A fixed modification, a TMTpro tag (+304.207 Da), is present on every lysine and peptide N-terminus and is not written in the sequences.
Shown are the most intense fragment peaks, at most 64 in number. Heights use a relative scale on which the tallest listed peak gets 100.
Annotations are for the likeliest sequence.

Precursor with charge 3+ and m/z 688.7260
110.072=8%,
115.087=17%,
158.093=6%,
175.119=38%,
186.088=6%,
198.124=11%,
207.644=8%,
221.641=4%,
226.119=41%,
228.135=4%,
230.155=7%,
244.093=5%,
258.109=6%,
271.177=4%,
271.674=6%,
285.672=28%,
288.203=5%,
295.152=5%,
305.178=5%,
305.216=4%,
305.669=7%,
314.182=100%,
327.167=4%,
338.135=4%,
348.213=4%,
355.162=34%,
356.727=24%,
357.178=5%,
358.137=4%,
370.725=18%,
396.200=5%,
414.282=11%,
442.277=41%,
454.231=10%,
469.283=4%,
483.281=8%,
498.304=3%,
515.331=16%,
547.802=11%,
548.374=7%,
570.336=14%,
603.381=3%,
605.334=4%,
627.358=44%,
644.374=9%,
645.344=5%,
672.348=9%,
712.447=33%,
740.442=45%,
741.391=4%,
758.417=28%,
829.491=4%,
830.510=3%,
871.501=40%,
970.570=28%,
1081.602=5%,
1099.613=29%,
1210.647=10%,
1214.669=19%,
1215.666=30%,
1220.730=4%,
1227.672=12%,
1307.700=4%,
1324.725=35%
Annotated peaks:
m/z 314.182: b3++
m/z 740.442: b4
m/z 627.358: b3
m/z 442.277: b1
m/z 226.119: int PQ
m/z 871.501: y7
m/z 175.119: y1
m/z 1324.725: y11
m/z 355.162: int PQE
m/z 712.447: a4
m/z 1099.613: y9
m/z 285.672: b2++
m/z 970.570: y8
m/z 758.417: y6
m/z 370.725: b4++
m/z 515.331: y4
m/z 570.336: b2
m/z 1227.672: y10
m/z 414.282: a1
m/z 198.124: int PQ-CO
m/z 547.802: b7++
m/z 1210.647: y10-NH3
m/z 454.231: int PQEV
m/z 644.374: y5
m/z 483.281: b6++
m/z 110.072: imm H
m/z 305.669: b3-NH3++
m/z 186.088: int QG
m/z 158.093: y1-NH3
m/z 258.109: int QE
m/z 357.178: int QEV
m/z 305.178: b3-H2O++
m/z 244.093: int NE
m/z 288.203: y2
m/z 1081.602: y9-H2O
m/z 741.391: y6-NH3
m/z 305.216: whole tag
m/z 228.135: int LN
m/z 1307.700: y11-NH3
m/z 271.177: y2-NH3
m/z 605.334: y10-H2O++
m/z 221.641: b1++
m/z 358.137: int NEN
m/z 498.304: y4-NH3
Peptide call: HQGLPQEVLNENLLR - 0.99
Mods: only the fixed ones | Explained intensity: 82% | Backbone bonds with an ion: 13 of 14 | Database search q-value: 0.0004 | Neutral mass: 2063.156 Da

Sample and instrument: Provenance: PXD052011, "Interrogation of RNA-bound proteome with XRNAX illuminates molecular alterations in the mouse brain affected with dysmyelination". The sample analysed here came from Mus musculus. Protease for the digest: trypsin. The mass spectrometer used was Q Exactive HF-X, with HCD as the fragmentation method.